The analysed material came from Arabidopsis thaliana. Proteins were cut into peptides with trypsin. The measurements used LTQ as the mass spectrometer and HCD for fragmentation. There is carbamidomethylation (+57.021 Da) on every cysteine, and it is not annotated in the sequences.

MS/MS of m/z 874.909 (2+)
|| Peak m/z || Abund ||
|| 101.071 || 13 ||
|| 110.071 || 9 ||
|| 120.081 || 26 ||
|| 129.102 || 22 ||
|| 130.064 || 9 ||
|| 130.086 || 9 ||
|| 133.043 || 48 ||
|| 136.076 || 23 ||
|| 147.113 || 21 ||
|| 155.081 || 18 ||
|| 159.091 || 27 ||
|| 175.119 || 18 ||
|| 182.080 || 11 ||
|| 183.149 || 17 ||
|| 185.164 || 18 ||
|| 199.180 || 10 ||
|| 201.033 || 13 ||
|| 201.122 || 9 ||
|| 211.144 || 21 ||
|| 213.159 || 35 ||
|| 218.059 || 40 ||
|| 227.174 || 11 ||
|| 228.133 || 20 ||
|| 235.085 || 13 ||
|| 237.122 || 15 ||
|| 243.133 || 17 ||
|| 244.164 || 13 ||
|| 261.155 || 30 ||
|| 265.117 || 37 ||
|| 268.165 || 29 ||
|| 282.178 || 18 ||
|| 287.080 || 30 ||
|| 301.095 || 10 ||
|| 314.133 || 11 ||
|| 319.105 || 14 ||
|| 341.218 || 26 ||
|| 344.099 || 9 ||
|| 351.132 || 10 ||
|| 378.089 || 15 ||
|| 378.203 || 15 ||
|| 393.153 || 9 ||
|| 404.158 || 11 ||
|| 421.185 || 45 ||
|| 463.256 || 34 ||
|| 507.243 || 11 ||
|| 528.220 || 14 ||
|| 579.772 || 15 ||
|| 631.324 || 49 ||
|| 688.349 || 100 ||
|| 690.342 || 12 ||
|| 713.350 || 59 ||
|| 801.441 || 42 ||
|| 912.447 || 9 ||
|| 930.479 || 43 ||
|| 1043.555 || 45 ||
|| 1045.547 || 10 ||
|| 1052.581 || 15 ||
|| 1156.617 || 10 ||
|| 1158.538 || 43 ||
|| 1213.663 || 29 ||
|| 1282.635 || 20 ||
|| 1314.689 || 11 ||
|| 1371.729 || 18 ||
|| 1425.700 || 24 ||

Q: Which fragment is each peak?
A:
mz,ion
688.349,y6
631.324,y5
133.043,imm C(cam)
421.185,y3
1043.555,y9
930.479,y8
218.059,b2
261.155,y2
1213.663,y11
268.165,internal LGP
129.102,y1-H2O
147.113,y1
1371.729,y13
378.089,b3
319.105,internal CGT
404.158,y3-NH3
301.095,internal CGT-H2O
130.086,y1-NH3

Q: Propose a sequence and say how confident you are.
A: GCCGTGLLELGPLCNK (prob. 99%)

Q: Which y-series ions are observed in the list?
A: y1, y2, y3, y5, y6, y8, y9, y11 and y13.

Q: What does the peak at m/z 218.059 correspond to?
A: m/z 218.059 is due to b2, that is, the first 2 residues (GC), charge 1+.

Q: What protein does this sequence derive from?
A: GDSL esterase/lipase At1g20120 (At1g20120, P0DKJ6), residues 344 to 359; number of other genes with the same peptide: 2.

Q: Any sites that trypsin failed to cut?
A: No.